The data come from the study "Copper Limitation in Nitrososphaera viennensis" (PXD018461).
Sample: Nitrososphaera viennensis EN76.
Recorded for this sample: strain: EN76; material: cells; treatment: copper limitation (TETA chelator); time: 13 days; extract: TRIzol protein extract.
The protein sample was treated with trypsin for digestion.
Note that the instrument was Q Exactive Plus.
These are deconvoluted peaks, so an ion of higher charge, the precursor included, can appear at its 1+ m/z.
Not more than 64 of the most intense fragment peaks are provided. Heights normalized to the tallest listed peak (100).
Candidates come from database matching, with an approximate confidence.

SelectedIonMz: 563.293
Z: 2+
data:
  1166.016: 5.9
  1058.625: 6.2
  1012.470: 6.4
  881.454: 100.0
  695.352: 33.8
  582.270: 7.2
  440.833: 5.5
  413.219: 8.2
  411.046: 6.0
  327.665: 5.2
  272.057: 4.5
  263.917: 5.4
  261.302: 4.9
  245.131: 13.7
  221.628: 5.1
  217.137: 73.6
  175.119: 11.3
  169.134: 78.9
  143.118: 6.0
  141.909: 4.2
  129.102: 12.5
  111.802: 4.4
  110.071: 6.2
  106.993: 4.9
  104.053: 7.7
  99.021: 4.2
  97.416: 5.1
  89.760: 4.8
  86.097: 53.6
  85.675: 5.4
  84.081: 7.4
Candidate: LMSVIMFER (secure)
Calculated monoisotopic mass: 1124.5722 Da; Matched intensity: 61%; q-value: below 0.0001; Protein match: Proteasome subunit beta (psmB1, A0A060HGL0); Residues whose order the peaks leave open: L1-M2, S3-V4, M6-E8
Marked peaks:
- 881.454: y(7)
- 217.137: a(2)
- 86.097: immonium L/I
- 695.352: y(5)
- 245.131: b(2)
- 175.119: y(1)
- 413.219: b(4)-H2O
- 104.053: immonium M
- 582.270: y(4)